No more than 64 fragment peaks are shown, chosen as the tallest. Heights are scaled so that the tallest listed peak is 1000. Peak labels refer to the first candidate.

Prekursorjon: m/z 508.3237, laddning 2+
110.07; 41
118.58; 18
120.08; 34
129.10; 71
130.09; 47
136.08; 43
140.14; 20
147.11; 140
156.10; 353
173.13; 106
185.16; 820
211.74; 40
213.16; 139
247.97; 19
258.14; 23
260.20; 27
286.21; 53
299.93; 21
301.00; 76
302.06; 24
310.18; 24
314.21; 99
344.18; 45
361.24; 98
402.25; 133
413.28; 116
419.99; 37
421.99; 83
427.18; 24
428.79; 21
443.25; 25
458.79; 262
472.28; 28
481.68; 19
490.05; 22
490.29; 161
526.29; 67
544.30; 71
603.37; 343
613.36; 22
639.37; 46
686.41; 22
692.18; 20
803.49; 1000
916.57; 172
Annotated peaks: y(1) +K at 147.11 | y(2) +I at 260.20 | y(3) +T at 361.24 | y(4) +E at 490.29 | y(5) +I at 603.37 | y(6) +K[Lactyl] at 803.49 | y(6)^2 at 402.25 | y(7) +I at 916.57 | y(7)^2 at 458.79 | b(2) +VI at 213.16 | b(3) +K[Lactyl] at 413.28 | y(1)-18 at 129.10 | y(1)-17 at 130.09 | y(4)-18 at 472.28 | a(2) at 185.16 | internal IK[Lactyl]-28 at 286.21 | internal IK[Lactyl] at 314.21 | internal IET at 344.18 | internal K[Lactyl]IE at 443.25 | internal K[Lactyl]IET at 544.30
Call: VIK[Lactyl]IETIK
Chance of being right: 90%
Modifications: lactylation on K3
Calculated monoisotopic mass: 1014.6325 Da
Error: +0.3 ppm
Explained intensity: 76%
Cleavages seen: 7 of 7
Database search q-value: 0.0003
Residues the ladder does not order: none

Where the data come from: Sample: Frankliniella sp. BIOUG14947-G11. Experimental condition: material: whole insect; extract: anti-lactyllysine immunoaffinity enrichment. Protease for the digest: trypsin. The instrument was Q Exactive HF, and the fragmentation method was HCD.